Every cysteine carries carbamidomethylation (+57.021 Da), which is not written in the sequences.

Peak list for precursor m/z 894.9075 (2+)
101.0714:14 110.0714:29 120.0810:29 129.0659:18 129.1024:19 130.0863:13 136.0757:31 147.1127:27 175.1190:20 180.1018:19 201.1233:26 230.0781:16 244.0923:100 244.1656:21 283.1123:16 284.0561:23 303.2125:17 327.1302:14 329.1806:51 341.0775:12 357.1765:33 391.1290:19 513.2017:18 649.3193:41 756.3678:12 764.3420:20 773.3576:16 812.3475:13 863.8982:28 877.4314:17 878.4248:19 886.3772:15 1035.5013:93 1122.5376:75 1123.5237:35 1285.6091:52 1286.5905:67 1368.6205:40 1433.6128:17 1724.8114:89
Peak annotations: 244.0923: b3, 1035.5013: y8, 1122.5376: y9, 1285.6091: y10, 329.1806: a4, 649.3193: y4, 357.1765: b4, 136.0757: Y immonium, 147.1127: y1, 764.3420: y5, 129.1024: y1-H2O, 129.0659: b2, 303.2125: y2, 877.4314: y6, 773.3576: y12^2+, 886.3772: p-NH3^2+, 101.0714: a2, 130.0863: y1-NH3
Call: GADIM(+15.99)YSGTIDCWRK
Match confidence: 99%
Formula: C76H117N21O25S2; Calculated monoisotopic mass: 1787.7971 Da; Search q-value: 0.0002; Residues the ladder does not order: G1-A2, G8-T9, C12-W13

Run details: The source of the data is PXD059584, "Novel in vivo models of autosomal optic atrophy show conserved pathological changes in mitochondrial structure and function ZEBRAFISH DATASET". The sample material stems from Danio rerio. Recorded for this sample: material: larval heads. Protein digestion was performed with trypsin. Note that the instrument was Q Exactive. Fragment peaks have been charge-reduced to 1+ wherever their charge could be determined.